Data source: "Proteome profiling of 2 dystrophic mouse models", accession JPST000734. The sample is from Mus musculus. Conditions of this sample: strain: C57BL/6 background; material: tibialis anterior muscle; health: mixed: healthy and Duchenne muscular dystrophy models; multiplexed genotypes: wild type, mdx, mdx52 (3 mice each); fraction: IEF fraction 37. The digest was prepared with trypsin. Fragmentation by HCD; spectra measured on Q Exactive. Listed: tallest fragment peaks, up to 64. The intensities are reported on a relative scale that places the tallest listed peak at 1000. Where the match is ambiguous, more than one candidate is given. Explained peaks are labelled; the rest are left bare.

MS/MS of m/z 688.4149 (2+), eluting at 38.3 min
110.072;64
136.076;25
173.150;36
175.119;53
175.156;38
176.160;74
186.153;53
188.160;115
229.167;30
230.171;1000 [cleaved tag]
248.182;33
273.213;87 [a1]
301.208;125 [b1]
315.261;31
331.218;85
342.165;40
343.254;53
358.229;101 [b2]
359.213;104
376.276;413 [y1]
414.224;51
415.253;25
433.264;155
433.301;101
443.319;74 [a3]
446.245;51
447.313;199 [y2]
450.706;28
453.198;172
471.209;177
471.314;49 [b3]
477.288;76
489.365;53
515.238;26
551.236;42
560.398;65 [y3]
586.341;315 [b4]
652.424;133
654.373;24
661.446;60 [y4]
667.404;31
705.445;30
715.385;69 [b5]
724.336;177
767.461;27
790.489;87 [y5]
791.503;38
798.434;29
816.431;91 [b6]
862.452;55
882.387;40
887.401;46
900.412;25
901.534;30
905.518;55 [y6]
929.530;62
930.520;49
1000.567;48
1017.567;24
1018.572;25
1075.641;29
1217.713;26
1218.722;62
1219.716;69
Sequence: (tmt)-AGLDETIAK(tmt)
Estimated confidence: near certain, 99%
Other possibilities: n/a
Chemical formula: C55[13C]8H108N12[15N]2O19; Error: +2.0 ppm; Bonds covered: 8 of 8; Stretches of unproven order: none